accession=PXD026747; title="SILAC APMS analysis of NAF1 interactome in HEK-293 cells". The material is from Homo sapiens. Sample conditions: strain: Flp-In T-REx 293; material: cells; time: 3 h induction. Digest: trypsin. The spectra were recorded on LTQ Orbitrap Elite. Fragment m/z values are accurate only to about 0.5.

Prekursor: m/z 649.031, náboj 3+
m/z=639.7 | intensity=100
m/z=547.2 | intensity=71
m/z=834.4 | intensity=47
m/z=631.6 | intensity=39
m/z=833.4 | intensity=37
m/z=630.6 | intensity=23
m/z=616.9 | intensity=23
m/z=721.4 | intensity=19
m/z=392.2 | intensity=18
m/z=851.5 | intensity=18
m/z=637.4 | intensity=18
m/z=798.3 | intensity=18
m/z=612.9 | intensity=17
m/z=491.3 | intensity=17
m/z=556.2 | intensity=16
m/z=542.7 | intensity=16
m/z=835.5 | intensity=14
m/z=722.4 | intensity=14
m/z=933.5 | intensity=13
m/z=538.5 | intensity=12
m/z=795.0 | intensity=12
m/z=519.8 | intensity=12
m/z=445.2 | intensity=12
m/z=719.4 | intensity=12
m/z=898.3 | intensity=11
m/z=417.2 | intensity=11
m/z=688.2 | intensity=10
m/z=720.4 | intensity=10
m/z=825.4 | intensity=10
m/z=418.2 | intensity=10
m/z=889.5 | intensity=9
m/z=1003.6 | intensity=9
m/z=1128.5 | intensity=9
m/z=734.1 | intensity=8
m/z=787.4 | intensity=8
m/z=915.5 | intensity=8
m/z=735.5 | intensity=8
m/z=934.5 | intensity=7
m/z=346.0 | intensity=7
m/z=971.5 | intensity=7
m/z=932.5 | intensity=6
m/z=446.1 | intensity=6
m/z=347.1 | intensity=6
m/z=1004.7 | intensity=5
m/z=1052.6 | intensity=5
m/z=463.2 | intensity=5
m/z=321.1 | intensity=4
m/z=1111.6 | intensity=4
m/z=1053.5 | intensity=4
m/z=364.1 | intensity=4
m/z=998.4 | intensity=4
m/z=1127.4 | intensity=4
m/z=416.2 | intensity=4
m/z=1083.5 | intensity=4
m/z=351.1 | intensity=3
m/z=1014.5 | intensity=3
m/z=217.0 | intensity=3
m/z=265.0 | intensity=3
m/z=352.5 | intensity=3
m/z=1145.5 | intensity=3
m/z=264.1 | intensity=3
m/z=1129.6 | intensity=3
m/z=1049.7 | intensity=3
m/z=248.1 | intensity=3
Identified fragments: 264.1 y2 +LK[Label:2H(4)]; 351.1 y3 +S; 721.4 y6 +NQQ; 834.4 y7 +L; 392.2 b7^2; 998.4 b10 +ASG; 1111.6 b11 +L; 556.2 b11^2; 612.9 b12^2 +L; 734.1 b14^2 +NQ; 798.3 b15^2 +Q; 898.3 b17^2 +SL; 547.2 b11-H2O^2; 835.5 y7 M+1
Leading candidate: LQYHAGLASGLLNQQSLK[Label:2H(4)]
Match confidence: almost certain, 99%
Competing matches: n/a
Share of listed intensity explained: 30%
Protein's organism: Homo sapiens
Neutral mass: 1944.071 Da